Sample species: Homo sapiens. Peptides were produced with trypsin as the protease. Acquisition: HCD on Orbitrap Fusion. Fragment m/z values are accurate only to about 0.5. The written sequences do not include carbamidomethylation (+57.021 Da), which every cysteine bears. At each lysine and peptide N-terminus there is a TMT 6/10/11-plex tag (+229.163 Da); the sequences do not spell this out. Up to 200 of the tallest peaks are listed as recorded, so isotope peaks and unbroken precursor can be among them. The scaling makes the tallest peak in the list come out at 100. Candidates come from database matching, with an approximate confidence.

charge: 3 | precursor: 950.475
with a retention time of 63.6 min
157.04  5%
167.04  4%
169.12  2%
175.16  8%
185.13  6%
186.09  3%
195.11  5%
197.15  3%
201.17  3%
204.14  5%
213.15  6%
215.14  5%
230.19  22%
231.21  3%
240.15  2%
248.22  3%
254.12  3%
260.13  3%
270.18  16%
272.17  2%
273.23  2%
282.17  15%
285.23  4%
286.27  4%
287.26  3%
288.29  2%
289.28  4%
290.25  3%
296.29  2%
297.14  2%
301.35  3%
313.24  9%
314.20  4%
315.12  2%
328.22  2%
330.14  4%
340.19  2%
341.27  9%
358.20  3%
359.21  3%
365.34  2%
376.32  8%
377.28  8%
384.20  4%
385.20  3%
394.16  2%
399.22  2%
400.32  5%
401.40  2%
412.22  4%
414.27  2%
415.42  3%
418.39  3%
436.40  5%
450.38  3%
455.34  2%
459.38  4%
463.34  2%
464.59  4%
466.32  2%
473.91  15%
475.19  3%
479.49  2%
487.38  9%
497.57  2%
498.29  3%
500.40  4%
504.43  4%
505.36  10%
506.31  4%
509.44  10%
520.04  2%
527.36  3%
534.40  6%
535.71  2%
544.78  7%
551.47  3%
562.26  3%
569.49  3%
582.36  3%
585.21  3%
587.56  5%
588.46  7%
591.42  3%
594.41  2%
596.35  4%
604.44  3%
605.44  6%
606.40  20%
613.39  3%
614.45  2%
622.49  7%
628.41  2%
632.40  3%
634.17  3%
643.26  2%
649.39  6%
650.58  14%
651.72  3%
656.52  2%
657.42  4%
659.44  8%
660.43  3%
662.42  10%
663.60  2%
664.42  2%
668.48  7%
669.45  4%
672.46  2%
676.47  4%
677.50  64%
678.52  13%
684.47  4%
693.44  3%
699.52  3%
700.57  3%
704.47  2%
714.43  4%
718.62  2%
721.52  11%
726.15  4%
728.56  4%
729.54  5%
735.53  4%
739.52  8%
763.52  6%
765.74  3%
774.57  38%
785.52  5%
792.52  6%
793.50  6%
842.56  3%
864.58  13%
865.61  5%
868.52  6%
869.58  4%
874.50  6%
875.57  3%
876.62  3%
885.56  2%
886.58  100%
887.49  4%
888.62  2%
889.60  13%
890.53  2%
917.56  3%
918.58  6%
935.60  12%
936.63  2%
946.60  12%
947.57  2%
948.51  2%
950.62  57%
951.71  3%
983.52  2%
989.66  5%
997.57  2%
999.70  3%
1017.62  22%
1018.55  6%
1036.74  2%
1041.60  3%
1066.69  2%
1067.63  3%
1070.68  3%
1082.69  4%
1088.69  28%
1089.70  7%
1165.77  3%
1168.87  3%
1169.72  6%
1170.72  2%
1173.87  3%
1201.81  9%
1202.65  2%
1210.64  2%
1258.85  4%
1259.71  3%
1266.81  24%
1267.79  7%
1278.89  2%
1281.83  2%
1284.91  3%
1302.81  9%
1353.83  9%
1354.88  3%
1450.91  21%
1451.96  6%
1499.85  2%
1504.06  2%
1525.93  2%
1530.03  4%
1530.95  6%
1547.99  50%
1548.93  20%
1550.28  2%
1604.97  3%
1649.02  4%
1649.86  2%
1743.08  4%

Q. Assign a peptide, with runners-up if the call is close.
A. STSTAPDGAALTPPSPSFATTGASSANR [99%]

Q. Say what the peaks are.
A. 175.16 -> y_1 +R, 534.40 -> y_5, 605.44 -> y_6 +A, 662.42 -> y_7 +G, 763.52 -> y_8 +T, 864.58 -> y_9 +T, 935.60 -> y_10 +A, 1082.69 -> y_11 +F, 1169.72 -> y_12 +S, 1266.81 -> y_13 +P, 1353.83 -> y_14 +S, 1450.91 -> y_15 +P, 1547.99 -> y_16 +P, 1649.02 -> y_17 +T, 418.39 -> b_2 +ST, 505.36 -> b_3 +S, 606.40 -> b_4 +T, 889.60 -> b_7 +APD, 946.60 -> b_8 +G, 473.91 -> b_8^2+, 1017.62 -> b_9 +A, 509.44 -> b_9^2+, 1088.69 -> b_10 +A, 1201.81 -> b_11 +L, 1302.81 -> b_12 +T, 487.38 -> b_3-H2O, 659.44 -> b_5-H2O, 1070.68 -> b_10-H2O, 677.50 -> b_5 or y_14^2+, 774.57 -> b_6 or y_16^2+, 506.31 -> b_3 M+1, 660.43 -> b_5-H2O M+1, 663.60 -> y_7 M+1, 865.61 -> y_9 M+1, 890.53 -> b_7 M+1, 936.63 -> y_10 M+1, 947.57 -> b_8 M+1, 1018.55 -> b_9 M+1, 1089.70 -> b_10 M+1, 1170.72 -> y_12 M+1, 1202.65 -> b_11 M+1, 1267.79 -> y_13 M+1, 1354.88 -> y_14 M+1, 1451.96 -> y_15 M+1, 1548.93 -> y_16 M+1, 1649.86 -> y_17 M+1

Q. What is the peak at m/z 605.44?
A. The ion at m/z 605.44 is y_6, corresponding to the last 6 residues (ASSANR), charge 1+.

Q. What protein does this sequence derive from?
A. Nuclear factor 1 X-type (NFIX, Q14938), residues 452 to 479.

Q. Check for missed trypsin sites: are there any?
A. None present.